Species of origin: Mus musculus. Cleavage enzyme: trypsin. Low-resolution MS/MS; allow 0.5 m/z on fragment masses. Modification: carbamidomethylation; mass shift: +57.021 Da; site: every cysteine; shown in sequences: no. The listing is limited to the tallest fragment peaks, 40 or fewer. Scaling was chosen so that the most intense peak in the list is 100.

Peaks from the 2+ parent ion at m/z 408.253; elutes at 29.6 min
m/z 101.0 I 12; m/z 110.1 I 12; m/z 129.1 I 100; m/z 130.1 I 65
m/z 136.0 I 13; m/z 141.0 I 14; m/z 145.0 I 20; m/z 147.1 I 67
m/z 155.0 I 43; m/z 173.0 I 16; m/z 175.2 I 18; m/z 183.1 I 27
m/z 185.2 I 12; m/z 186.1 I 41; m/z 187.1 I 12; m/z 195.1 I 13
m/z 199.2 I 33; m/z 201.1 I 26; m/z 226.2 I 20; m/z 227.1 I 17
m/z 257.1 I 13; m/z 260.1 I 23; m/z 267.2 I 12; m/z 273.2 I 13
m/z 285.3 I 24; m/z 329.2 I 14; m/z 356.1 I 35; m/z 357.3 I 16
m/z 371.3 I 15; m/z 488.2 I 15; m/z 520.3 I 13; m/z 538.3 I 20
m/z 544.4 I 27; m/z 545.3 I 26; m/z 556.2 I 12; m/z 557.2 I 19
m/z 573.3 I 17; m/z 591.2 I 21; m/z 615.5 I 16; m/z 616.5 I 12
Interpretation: (ac)-GTAGKVIK, 99%
Modified residues: acetylation on the N-terminus
Formula: C36H66N10O11
Intensity explained: 36%
Bonds covered: 5 of 7
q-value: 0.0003
Source protein: All-trans-retinol dehydrogenase [NAD(+)] ADH7 (Adh7, Q64437)
Organism: Mus musculus
Fragment matches: 147.1 = y(1)+; 260.1 = y(2)+; 544.4 = y(5)+; 615.5 = y(6)+; 201.1 = b(2)+; 329.2 = b(4)+; 129.1 = y(1)-H2O+; 183.1 = b(2)-H2O+; 538.3 = b(6)-H2O+; 173.0 = a(2)+